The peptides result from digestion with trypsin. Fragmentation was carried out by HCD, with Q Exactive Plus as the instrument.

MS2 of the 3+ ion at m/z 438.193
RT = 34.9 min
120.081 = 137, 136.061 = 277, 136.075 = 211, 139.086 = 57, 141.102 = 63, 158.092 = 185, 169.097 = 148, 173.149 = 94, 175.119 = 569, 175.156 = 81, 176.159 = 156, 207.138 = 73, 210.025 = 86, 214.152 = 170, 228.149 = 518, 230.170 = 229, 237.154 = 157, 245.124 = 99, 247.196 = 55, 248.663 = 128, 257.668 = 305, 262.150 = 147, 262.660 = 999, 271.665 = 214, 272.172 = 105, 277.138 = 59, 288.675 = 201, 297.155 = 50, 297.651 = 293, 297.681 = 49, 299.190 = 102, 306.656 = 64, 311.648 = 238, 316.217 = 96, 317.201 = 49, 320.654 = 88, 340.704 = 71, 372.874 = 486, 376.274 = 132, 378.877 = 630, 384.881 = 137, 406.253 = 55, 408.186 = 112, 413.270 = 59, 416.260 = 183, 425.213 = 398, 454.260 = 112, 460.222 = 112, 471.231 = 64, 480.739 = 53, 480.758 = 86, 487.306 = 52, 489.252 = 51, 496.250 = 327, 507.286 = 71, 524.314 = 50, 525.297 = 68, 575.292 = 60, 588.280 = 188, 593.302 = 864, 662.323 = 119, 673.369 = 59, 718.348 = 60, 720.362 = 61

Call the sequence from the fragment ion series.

Precursor m/z = 438.193, charge = 3+, neutral mass = 1311.557 Da.

y series | from C-terminus | start H2O + H+ (19.018):
y1 175.119: +156.101 = R
y2 262.150: +87.031 = S
y3 425.213: +163.063 = Y
y4 496.250: +71.037 = A
y5 593.302: +97.052 = P
What remains between the final y ion and the whole peptide (MH+)? 719.26 = a gap of unknown composition

Together the steps give <gap 719.26>PAYSR, with each open stretch written as its mass.

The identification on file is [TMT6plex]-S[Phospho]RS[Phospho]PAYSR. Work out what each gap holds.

719.26 Da is [TMT6plex]-S[Phospho]RS[Phospho], whose residues add up to 719.261.
Its calculated mass is 1311.558 Da, and the precursor gives 1311.557.

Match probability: 99%
Fragment ions: immonium Y 136.075; y1-NH3 158.092; y1 175.119; b2-H3PO4 2+ 228.149; cleaved tag 230.170; y2-NH3 245.124; y2 262.150; b2 2+ 277.138; y5 2+ 297.155; b3-H3PO4 2+ 311.648; y3-NH3 408.186; y3 425.213; y4 496.250; y5-H2O 575.292; y5 593.302; y6-H3PO4 662.323